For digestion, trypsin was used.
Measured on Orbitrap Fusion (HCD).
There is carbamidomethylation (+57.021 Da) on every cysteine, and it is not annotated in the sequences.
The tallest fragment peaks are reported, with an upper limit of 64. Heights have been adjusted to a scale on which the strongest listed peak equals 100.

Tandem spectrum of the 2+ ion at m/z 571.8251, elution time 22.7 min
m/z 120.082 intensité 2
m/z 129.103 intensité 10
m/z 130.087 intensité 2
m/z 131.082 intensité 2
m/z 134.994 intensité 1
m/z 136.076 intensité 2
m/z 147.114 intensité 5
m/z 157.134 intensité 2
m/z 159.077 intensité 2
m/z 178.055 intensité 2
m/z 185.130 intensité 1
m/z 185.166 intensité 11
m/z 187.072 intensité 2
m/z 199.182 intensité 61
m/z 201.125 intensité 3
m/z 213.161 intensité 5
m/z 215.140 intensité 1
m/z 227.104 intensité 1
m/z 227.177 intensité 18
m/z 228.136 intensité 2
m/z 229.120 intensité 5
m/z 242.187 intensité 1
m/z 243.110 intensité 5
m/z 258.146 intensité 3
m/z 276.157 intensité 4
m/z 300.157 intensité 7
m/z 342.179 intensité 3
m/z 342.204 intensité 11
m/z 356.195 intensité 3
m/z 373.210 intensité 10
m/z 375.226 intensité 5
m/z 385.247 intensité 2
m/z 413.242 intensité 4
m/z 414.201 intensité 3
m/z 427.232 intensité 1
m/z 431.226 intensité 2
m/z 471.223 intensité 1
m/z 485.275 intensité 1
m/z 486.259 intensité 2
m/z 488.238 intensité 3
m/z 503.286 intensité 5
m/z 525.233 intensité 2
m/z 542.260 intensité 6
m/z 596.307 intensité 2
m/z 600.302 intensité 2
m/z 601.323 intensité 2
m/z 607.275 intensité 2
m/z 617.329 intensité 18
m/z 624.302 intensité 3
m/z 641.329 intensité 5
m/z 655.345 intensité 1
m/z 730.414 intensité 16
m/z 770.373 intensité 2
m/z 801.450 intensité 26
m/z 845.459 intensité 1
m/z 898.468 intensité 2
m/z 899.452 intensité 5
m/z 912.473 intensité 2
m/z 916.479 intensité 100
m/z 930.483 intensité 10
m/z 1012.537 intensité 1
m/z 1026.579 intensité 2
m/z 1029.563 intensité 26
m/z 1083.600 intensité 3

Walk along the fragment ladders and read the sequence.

Given a precursor m/z of 571.8251 and a charge of 2+, the neutral mass equals 1141.636 Da.

y ions read from the C-terminal end; the starting point is water plus a proton (19.018):
y1 147.114: +128.096 = K
y2 276.157: +129.043 = E
y3 375.226: +99.069 = V
y4 503.286: +128.060 = Q
y5 617.329: +114.043 = N
y6 730.414: +113.085 = L/I
y7 801.450: +71.036 = A
y8 916.479: +115.029 = D
y9 1029.563: +113.084 = L/I
Delta (MH+ - last y): 113.08 = L/I

In the b series, reading runs from the N-terminus and begins at a proton (1.007):
b2 227.177: +226.170 = a mass that would fit L/I + L/I
b3 342.204: +115.027 = D
b4 413.242: +71.038 = A

Assigned peptide ILDALNQVEK, theoretical mass 1141.634 Da. Note that the steps do not separate L from I.

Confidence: very high
Matched peaks:
y8: 916.48
a2: 199.18
y9: 1029.56
y7: 801.45
b2: 227.18
y5: 617.33
y6: 730.41
b3: 342.20
y1-H2O: 129.10
int LDA: 300.16
int LD: 229.12
y3: 375.23
y8-NH3: 899.45
y4: 503.29
int NQ: 243.11
y1: 147.11
b4: 413.24
y2: 276.16
y2-H2O: 258.15
int LD-CO: 201.13
int LNQ: 356.20
int DALN: 414.20
int NQV: 342.18
y5-NH3: 600.30
y8-H2O: 898.47
int DA-CO: 159.08
y4-NH3: 486.26
int AL-CO: 157.13
int LN: 228.14
y1-NH3: 130.09
int DA: 187.07
a4: 385.25
int NQVE: 471.22
int AL: 185.13
y4-H2O: 485.28
int ALNQ: 427.23
y9-NH3: 1012.54